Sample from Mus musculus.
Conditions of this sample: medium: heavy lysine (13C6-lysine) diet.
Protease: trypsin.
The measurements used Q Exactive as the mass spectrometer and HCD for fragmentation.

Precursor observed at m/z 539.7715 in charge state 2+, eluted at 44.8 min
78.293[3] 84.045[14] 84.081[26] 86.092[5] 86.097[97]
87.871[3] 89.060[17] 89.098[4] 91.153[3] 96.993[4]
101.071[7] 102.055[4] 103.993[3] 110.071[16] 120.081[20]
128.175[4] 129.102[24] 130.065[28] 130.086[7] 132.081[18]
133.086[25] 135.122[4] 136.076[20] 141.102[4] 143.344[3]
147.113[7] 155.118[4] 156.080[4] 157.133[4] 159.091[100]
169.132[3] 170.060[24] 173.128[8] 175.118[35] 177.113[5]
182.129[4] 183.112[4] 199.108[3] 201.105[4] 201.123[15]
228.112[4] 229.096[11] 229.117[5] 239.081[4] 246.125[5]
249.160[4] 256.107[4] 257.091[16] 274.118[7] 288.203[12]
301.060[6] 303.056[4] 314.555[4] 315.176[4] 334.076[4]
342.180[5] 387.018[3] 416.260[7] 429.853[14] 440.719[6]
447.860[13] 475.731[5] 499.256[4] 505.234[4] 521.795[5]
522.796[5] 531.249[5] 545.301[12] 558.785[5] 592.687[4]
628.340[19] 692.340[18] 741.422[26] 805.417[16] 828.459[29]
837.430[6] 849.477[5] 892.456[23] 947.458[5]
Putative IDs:
  WSLM(+15.99)EQIR, very strong
PTMs: oxidation on M4 | Elemental formula: C47H75N13O14S | Theoretical neutral mass: 1077.5277 Da | Error: +0.7 ppm | Explained intensity: 48% | Bonds covered: 7 of 7 | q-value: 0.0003 | Taxon: Mus musculus | Measured neutral mass: 1077.528 Da
Labelled peaks: {"159.09": "imm. W", "86.10": "imm. L/I", "175.12": "y1", "828.46": "y7-CH4SO", "741.42": "y6-CH4SO", "892.46": "y7", "628.34": "y5-CH4SO", "692.34": "y5", "805.42": "y6", "84.05": "imm. E-H2O", "545.30": "y4", "288.20": "y2", "274.12": "b2", "101.07": "imm. Q", "416.26": "y3", "531.25": "p-NH3(2+)", "246.13": "a2", "256.11": "b2-H2O", "102.06": "imm. E"}